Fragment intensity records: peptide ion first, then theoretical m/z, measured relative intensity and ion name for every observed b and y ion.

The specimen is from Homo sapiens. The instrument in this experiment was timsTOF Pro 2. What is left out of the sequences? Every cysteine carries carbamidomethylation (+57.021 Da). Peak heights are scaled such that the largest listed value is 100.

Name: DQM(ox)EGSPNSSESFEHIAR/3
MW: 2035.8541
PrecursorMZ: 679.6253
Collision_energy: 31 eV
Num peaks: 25
244.093 26 b2
246.156 17 y2
248.653 7 y4++
359.240 21 y3
391.128 19 b3
494.746 25 y8++
496.299 24 y4
520.171 31 b4
538.262 27 y9++
581.778 16 y10++
625.342 25 y5
638.799 18 y11++
664.224 17 b6
687.326 100 y12++
730.842 31 y13++
759.353 29 y14++
772.410 37 y6
823.874 34 y15++
859.442 20 y7
896.360 5 b16++
897.392 19 y16++
988.485 12 y8
1075.517 23 y9
1162.549 11 y10
1373.644 12 y12

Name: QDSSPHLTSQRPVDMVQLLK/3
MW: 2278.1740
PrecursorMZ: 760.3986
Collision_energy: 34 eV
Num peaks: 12
244.093 87 b2
331.125 100 b3
373.281 39 y3
418.157 75 b4
652.269 93 b6
765.353 47 b7
866.400 91 b8
889.928 67 b16++
931.519 76 y16++
975.035 79 y17++
1018.552 81 y18++
1067.042 57 b19++

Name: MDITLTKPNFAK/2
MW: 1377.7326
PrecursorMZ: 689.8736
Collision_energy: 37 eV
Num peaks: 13
218.150 95 y2
247.075 20 b2
360.159 51 b3
365.218 53 y3
461.206 65 b4
574.291 64 b5
576.314 100 y5
704.409 35 y6
805.457 48 y7
918.541 49 y8
1019.588 72 y9
1132.672 21 y10
1161.597 30 b10

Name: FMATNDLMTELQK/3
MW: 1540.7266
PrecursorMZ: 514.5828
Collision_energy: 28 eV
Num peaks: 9
350.153 38 b3
388.255 64 y3
451.201 59 b4
517.298 21 y4
618.346 92 y5
632.316 51 y11++
680.271 48 b6
749.386 100 y6
793.355 36 b7

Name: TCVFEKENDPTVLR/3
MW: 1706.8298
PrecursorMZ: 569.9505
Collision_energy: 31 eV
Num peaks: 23
262.086 26 b2
288.203 31 y2
293.190 37 y5++
361.154 21 b3
387.271 17 y3
488.319 54 y4
508.222 15 b4
536.293 29 y9++
585.372 67 y5
600.815 16 y10++
674.349 85 y11++
700.399 17 y6
723.883 100 y12++
765.360 12 b6
767.366 24 b13++
803.898 30 y13++
814.442 14 y7
894.403 13 b7
943.484 52 y8
1008.445 15 b8
1071.579 18 y9
1200.622 9 y10
1347.690 13 y11

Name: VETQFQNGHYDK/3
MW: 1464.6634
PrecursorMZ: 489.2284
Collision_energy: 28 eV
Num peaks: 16
229.118 44 b2
262.140 46 y2
330.166 38 b3
425.203 100 y3
458.225 26 b4
504.730 39 y8++
562.262 48 y4
568.760 55 y9++
619.283 95 y5
660.286 48 b11++
683.805 38 y11++
733.326 43 y6
861.385 25 y7
904.416 18 b8
1008.453 21 y8
1136.512 14 y9

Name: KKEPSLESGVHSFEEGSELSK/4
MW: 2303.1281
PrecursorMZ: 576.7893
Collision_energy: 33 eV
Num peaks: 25
234.145 60 y2
347.229 28 y3
386.240 67 b3
406.729 100 b7++
476.271 34 y4
563.304 39 y5
570.325 42 b5
596.820 67 b11++
620.325 86 y6
625.288 67 y11++
674.823 41 y12++
683.409 45 b6
703.333 73 y13++
713.870 51 b13++
746.849 48 y14++
749.368 45 y7
778.391 53 b14++
811.371 44 y15++
871.423 47 b16++
878.410 24 y8
959.955 55 y18++
1025.479 31 y9
1055.573 33 b10
1112.511 38 y10
1249.570 50 y11

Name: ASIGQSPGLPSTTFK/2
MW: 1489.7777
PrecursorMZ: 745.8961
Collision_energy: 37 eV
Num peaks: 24
272.160 11 b3
294.181 17 y2
329.182 26 b4
395.229 7 y3
457.241 26 b5
496.277 14 y4
544.273 25 b6
583.309 12 y5
641.325 6 b7
680.361 100 y6
698.347 20 b8
793.445 8 y7
811.431 11 b9
850.467 9 y8
908.484 5 b10
947.520 40 y9
995.516 8 b11
1034.552 29 y10
1096.563 11 b12
1162.610 10 y11
1197.611 9 b13
1219.632 9 y12
1332.716 8 y13
1419.748 5 y14

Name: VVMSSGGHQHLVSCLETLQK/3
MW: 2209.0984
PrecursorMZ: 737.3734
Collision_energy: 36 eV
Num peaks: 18
489.303 58 y4
567.280 55 b11++
616.814 47 b12++
618.346 31 y5
755.350 57 b8
796.887 46 b15++
825.425 40 y14++
853.936 52 y15++
861.409 43 b16++
897.452 22 y16++
940.968 100 y17++
978.492 26 y8
1006.488 53 y18++
1056.022 91 y19++
1077.561 30 y9
1133.552 19 b11
1232.620 29 b12
1327.704 19 y11

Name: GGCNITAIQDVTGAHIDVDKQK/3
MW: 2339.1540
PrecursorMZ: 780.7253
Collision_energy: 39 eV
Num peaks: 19
389.124 35 b4
403.266 21 y3
491.769 65 y8++
502.208 65 b5
518.293 24 y4
603.255 4 b6
606.323 44 y11++
674.293 21 b7
713.370 66 y13++
732.389 38 y6
777.400 90 y14++
833.942 80 y15++
845.473 15 y7
869.460 43 y16++
919.984 55 y17++
976.526 100 y18++
1033.547 3 y19++
1110.590 15 y10
1230.578 29 b12

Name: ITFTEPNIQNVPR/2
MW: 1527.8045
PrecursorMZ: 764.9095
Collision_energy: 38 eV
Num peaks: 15
272.172 73 y2
362.207 29 b3
371.240 66 y3
463.255 59 b4
485.283 46 y4
592.298 50 b5
613.342 52 y5
726.426 42 y6
840.469 28 y7
916.477 61 b8
937.521 100 y8
1066.564 53 y9
1167.612 31 y10
1314.680 42 y11
1354.700 32 b12

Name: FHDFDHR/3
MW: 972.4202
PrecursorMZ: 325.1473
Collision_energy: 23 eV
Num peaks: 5
285.135 43 b2
312.178 91 y2
400.162 48 b3
574.273 71 y4
689.300 100 y5